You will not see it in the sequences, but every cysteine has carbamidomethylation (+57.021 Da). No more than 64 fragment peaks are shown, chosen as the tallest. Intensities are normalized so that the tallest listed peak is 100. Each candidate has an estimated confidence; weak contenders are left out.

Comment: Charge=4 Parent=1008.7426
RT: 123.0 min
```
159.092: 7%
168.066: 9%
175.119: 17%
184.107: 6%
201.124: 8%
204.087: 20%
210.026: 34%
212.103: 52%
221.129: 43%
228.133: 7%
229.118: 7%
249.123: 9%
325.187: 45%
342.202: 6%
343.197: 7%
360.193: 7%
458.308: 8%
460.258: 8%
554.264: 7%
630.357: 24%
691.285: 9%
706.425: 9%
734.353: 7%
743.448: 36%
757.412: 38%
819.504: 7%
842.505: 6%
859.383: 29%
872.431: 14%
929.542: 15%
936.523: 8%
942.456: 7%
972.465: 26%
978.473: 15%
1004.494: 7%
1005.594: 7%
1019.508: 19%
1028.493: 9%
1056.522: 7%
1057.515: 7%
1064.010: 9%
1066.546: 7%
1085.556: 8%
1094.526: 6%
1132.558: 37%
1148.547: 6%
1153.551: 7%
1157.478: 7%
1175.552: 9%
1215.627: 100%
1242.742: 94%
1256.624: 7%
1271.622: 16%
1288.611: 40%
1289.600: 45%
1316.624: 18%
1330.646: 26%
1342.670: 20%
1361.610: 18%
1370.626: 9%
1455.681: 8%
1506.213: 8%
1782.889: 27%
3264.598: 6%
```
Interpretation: TFPNLYTLATGLYPESHGIVGNSMHDPVFDANFHLR as its M+1 isotope 0.35; or TFPN(+0.98)LYTLATGLYPESHGIVGNSMHDPVFDANFHLR 0.15
Measured neutral mass: 4030.941 Da (M+1 peak)
Fragment assignments (best match): 175.119 y1 | 757.412 y6 | 872.431 y7 | 1019.508 y8 | 1215.627 y10 | 1330.646 y11 | 734.353 y12^2 | 978.473 y17^2 | 1175.552 y21^2 | 1288.611 y23^2 | 1153.551 y31^3 | 249.123 b2 | 1361.610 y24-NH3^2 | 1004.494 b9-NH3 | 1342.670 b25-NH3^2 | 221.129 a2 | 325.187 internal-PNL | 343.197 internal-LATG

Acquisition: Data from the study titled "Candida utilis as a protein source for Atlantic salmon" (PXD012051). Source species: Salmo salar. Sample details: material: blood plasma. The proteins were cleaved with trypsin. What were the spectra measured on? Q Exactive.